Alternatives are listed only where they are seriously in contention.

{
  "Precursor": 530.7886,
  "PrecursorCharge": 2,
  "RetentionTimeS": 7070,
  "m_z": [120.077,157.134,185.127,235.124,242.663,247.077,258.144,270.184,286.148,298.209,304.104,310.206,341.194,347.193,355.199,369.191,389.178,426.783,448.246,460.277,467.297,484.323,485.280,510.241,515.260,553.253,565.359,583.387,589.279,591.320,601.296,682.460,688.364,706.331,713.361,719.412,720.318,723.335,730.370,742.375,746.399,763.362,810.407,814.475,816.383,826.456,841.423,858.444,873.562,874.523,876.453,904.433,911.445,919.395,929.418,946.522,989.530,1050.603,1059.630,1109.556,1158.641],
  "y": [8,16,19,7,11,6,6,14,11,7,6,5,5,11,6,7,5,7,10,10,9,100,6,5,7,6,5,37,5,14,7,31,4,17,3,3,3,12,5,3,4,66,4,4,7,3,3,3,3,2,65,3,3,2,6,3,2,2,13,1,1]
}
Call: ALLGDMIAEK
How sure: tentative
Other contenders: ALLGDMLAEK (tentative)
Neutral mass: 1059.563 Da
Ions assigned (first sequence):
157.134: a2+
185.127: b2+
258.144: y2-H2O+
298.209: b3+
347.193: y3+
460.277: y4+
591.320: y5+
601.296: b6+
706.331: y6+
763.362: y7+
858.444: y8-H2O+
876.453: y8+
989.530: y9+

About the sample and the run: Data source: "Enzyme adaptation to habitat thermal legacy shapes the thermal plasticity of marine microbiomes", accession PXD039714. Sample conditions: organism: marine sediment microbial community; material: marine sediment proteome. Proteins were proteolysed with trypsin. The instrument in this experiment was TripleTOF 5600.